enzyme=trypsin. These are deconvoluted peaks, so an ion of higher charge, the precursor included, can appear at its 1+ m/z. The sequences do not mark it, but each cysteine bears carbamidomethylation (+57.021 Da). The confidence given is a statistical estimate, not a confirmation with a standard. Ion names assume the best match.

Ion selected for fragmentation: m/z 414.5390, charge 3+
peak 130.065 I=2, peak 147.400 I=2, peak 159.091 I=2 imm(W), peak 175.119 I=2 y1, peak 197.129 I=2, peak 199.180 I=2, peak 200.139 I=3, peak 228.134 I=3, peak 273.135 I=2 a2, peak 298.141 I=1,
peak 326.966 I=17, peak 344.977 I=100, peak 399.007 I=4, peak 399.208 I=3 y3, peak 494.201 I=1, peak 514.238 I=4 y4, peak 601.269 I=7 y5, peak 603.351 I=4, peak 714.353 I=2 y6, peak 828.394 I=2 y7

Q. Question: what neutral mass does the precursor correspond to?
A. 1240.595 Da, obtained as 3 × (m/z − 1.00728).

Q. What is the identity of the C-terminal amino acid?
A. The residue is arginine (R).

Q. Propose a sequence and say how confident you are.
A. NWLNLSDSHR
ID confidence: firm, 99%
Alternative assignments: none in contention